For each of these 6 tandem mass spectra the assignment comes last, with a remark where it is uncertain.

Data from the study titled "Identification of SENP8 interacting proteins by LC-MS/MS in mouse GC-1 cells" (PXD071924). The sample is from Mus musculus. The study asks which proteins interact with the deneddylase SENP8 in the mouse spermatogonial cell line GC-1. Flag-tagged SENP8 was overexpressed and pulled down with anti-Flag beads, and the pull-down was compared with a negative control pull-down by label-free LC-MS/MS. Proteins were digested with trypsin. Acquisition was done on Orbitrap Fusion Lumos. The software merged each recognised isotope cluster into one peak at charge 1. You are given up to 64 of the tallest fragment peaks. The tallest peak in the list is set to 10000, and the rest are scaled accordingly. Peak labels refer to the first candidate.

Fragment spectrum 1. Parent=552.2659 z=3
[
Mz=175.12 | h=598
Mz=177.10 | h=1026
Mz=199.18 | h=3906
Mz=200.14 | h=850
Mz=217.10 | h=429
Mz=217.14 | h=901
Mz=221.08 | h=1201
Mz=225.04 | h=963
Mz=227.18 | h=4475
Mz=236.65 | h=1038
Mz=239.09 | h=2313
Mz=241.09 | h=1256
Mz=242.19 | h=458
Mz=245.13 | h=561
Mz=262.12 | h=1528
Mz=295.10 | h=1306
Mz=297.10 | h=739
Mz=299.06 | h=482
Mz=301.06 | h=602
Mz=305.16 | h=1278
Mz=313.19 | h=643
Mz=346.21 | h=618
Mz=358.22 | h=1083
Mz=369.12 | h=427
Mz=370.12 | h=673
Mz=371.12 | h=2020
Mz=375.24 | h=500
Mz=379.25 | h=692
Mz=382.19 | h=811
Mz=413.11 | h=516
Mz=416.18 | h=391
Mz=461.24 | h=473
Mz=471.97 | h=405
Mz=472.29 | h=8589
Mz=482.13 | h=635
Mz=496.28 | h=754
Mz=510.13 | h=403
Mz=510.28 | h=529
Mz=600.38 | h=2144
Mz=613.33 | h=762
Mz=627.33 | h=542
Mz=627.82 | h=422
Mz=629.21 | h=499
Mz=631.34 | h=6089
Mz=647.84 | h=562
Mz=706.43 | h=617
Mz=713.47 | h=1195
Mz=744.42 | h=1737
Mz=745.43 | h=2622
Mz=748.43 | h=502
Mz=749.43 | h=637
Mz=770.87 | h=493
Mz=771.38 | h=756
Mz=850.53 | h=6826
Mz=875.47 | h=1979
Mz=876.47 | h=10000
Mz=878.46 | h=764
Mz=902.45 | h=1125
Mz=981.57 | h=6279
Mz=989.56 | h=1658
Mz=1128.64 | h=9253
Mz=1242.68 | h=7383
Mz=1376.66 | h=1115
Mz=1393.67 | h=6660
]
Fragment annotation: 175.12 y_1, 236.65 y_4^2, 242.19 internal-LK, 262.12 b_3, 375.24 y_3, 379.25 internal-HLK, 413.11 b_4, 416.18 internal-FMH, 472.29 y_4, 510.13 b_5-17, 510.28 internal-MHLK, 600.38 y_5, 613.33 y_10-17^2, 713.47 y_6, 770.87 y_12^2, 850.53 y_7, 981.57 y_8, 1128.64 y_9, 1242.68 y_10, 1376.66 y_11-17, 1393.67 y_11
Best match: GGFC[Trioxidation]NFMHLKPISR, probability 90%
Chemical formula: C72H111N21O20S2
Theoretical neutral mass: 1653.7756 Da

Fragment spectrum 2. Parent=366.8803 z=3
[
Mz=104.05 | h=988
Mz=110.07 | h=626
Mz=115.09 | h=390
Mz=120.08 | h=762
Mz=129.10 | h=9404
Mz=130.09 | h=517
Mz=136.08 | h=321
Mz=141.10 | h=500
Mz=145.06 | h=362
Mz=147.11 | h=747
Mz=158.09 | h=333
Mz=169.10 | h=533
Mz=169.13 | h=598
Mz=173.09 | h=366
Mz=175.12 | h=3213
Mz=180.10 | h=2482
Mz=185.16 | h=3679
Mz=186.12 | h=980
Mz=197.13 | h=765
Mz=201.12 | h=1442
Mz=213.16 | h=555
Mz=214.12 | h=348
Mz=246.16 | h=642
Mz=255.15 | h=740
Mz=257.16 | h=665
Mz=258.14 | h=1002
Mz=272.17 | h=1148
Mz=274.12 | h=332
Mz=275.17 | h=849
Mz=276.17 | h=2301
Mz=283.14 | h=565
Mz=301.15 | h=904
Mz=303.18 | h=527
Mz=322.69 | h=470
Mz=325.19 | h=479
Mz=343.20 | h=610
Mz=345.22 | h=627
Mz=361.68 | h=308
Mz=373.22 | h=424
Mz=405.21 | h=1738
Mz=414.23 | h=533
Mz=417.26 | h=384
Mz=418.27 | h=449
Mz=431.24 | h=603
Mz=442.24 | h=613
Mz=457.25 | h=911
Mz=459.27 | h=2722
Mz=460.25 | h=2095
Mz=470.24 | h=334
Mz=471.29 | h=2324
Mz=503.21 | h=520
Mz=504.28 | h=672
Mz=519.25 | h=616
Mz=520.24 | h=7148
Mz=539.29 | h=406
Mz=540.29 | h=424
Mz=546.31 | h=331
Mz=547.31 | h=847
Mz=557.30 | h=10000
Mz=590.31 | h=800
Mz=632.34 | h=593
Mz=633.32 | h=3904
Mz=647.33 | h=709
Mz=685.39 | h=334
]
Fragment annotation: 158.09 y_1-17, 169.10 b_2-17, 175.12 y_1, 186.12 b_2, 255.15 y_2-17, 272.17 y_2, 283.14 b_3-18, 301.15 b_3, 343.20 y_6^2, 373.22 y_3, 414.23 b_4, 442.24 y_4-18, 457.25 y_8^2, 460.25 y_4, 539.29 y_5-18, 557.30 y_5, 685.39 y_6
Best match: GKDLKPSTPR, probability 99%
Chemical formula: C47H83N15O15
Theoretical neutral mass: 1097.6193 Da

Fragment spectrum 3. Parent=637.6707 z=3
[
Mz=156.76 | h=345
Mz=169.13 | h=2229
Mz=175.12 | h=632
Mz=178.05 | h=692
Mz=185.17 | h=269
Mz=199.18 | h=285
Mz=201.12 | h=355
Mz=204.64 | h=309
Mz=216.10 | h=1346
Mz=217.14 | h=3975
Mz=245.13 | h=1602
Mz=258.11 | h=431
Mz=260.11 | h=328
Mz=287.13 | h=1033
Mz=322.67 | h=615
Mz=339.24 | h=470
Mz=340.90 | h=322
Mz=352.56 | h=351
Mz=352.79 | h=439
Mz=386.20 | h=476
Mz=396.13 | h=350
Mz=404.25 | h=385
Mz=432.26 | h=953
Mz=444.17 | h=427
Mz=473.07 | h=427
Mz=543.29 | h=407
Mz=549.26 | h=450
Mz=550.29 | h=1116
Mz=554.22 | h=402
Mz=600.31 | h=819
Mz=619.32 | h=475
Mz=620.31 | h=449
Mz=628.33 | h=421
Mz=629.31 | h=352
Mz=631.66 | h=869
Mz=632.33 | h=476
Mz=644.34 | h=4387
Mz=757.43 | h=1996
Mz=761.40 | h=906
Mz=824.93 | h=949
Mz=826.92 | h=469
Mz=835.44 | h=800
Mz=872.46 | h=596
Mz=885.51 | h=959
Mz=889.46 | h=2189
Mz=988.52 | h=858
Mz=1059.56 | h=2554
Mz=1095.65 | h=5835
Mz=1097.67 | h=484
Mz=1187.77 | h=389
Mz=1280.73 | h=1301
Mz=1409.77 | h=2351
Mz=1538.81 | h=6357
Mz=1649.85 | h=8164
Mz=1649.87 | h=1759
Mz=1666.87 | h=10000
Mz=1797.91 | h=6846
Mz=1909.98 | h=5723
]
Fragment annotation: 175.12 y_1, 217.14 a_2, 245.13 b_2, 258.11 internal-QE, 260.11 internal-MQ, 322.67 y_5^2, 339.24 internal-PLK, 432.26 y_3, 444.17 internal-QEEG, 631.66 p-18^3, 644.34 y_5, 757.43 y_6, 761.40 y_13-17^2, 824.93 y_14-18^2, 885.51 y_7, 1095.65 y_9, 1280.73 y_11, 1409.77 y_12, 1538.81 y_13, 1649.85 y_14-17, 1666.87 y_14, 1797.91 y_15
Best match: IMQEEGQPLKLPDTK[Formyl]R, probability 85%; alternatively IMQEEGQPLKLPDT[Formyl]KR, probability 5%
Positional isomers that this scan does not fully resolve.
Chemical formula: C82H139N23O27S
Theoretical neutral mass: 1909.9931 Da

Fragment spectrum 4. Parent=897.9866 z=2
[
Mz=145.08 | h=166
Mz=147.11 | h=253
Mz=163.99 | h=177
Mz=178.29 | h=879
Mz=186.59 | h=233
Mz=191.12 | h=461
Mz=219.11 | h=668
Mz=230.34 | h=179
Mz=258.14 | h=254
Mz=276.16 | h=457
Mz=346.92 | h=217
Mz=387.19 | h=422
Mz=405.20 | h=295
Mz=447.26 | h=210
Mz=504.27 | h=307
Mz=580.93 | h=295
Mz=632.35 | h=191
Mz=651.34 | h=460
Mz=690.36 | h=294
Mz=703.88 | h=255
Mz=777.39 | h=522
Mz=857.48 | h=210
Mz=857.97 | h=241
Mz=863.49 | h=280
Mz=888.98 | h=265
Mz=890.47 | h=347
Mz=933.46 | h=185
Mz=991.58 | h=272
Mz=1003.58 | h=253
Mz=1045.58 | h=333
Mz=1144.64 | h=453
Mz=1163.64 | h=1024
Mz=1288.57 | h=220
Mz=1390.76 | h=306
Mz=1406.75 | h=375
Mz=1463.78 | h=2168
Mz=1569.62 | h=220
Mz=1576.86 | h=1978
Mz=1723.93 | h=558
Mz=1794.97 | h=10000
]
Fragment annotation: 147.11 y_1, 191.12 a_2, 219.11 b_2, 258.14 y_2-18, 276.16 y_2, 387.19 y_3-18, 405.20 y_3, 504.27 y_4, 632.35 b_6, 651.34 y_5, 703.88 y_12^2, 863.49 y_7, 888.98 p-18^2, 991.58 y_8, 1045.58 b_10, 1144.64 b_11, 1163.64 y_10, 1390.76 b_13, 1406.75 y_12, 1463.78 y_13, 1576.86 y_14, 1723.93 y_15, 1794.97 p
Best match: AFLGSK[Formyl]GDKLVFVEEK, probability 90%
Chemical formula: C83H131N19O25
Theoretical neutral mass: 1793.9564 Da

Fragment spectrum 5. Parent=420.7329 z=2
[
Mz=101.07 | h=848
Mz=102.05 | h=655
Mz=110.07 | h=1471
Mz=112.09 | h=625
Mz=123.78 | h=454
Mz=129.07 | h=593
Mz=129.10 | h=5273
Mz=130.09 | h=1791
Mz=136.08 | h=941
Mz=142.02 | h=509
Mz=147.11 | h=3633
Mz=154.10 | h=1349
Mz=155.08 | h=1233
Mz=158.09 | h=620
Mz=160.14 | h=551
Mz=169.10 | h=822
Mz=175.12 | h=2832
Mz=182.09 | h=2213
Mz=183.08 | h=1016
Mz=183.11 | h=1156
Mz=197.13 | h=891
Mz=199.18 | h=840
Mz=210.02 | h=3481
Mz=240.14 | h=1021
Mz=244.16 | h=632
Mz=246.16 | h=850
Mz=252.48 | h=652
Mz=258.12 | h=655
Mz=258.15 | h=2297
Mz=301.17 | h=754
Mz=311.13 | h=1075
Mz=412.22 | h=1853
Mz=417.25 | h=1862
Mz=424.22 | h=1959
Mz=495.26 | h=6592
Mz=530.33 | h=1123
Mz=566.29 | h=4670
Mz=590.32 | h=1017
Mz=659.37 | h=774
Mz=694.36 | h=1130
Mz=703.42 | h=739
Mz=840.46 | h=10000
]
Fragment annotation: 101.07 a_1, 129.10 y_1-18, 130.09 y_1-17, 147.11 y_1, 182.09 b_2-18, 183.08 b_2-17, 258.15 y_2-17, 311.13 b_3, 412.22 p-17^2, 417.25 y_4, 424.22 b_4, 495.26 b_5, 530.33 y_5, 566.29 b_6, 840.46 p
Best match: QAE[Dehydrated]LAAQK, probability 85%; alternatively other, probability 15%
Chemical formula: C36H61N11O12
Theoretical neutral mass: 839.4501 Da

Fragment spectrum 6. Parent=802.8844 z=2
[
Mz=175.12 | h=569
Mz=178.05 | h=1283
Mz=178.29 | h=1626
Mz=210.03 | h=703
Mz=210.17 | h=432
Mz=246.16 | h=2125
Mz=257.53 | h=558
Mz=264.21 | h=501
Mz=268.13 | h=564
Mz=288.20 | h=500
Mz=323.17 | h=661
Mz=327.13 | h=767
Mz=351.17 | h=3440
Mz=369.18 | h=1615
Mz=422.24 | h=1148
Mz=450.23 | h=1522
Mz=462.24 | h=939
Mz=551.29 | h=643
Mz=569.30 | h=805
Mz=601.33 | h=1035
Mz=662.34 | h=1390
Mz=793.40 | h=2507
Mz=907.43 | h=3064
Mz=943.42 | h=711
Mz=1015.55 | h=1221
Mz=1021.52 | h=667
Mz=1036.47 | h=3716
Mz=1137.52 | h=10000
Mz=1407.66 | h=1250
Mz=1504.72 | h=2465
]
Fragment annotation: 175.12 y_1, 246.16 y_2, 268.13 b_3, 351.17 b_4-18, 369.18 b_4, 450.23 b_5-18, 551.29 b_6-18, 569.30 b_6, 662.34 y_6, 793.40 y_7, 907.43 y_8, 943.42 b_9, 1036.47 y_9, 1137.52 y_10
Best match: IN[Ammonia-loss]GTVTENMSLTDAR, probability 70%; alternatively other, probability 30%